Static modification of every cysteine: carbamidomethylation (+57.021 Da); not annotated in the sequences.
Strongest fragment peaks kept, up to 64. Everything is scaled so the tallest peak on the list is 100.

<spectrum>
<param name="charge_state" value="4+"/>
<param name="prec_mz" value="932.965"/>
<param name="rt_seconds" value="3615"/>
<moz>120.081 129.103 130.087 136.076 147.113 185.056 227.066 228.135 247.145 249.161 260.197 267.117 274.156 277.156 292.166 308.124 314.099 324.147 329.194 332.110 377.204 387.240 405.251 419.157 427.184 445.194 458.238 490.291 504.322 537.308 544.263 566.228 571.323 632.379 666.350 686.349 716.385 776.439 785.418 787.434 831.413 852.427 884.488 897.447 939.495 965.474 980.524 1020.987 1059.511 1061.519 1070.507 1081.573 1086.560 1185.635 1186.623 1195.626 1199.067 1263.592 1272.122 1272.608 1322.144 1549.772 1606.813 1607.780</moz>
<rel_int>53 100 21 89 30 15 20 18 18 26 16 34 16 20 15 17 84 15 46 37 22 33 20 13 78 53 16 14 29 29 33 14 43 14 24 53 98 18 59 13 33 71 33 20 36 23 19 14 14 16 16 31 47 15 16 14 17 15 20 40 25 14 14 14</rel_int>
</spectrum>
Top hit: KYIVQSGYFVEENLQHWSYFQTKWENYLK picked at isotope +1 (confidence 80%)
Observed mass: 3727.831 Da (M+1 peak)
Fragment matches:
m/z 147.113: y(1) +K
m/z 260.197: y(2) +L
m/z 537.308: y(4) +NY
m/z 666.350: y(5) +E
m/z 852.427: y(6) +W
m/z 980.524: y(7) +K
m/z 1081.573: y(8) +T
m/z 1606.813: y(12)
m/z 965.474: y(14)^2 +HW
m/z 1272.122: y(19)^2
m/z 292.166: b(2) +KY
m/z 405.251: b(3) +I
m/z 504.322: b(4) +V
m/z 632.379: b(5) +Q
m/z 776.439: b(7) +SG
m/z 939.495: b(8) +Y
m/z 1086.560: b(9) +F
m/z 1185.635: b(10) +V
m/z 1061.519: b(17)^2
m/z 129.103: y(1)-H2O
m/z 130.087: y(1)-NH3
m/z 1020.987: y(15)-NH3^2
m/z 1199.067: y(18)-NH3^2
m/z 1263.592: y(19)-NH3^2
m/z 274.156: b(2)-H2O
m/z 387.240: b(3)-H2O
m/z 308.124: internal SGY
m/z 120.081: imm(F)
m/z 136.076: imm(Y)

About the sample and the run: The specimen is from Homo sapiens. Digestion enzyme: trypsin. Tandem mass spectra were obtained by HCD.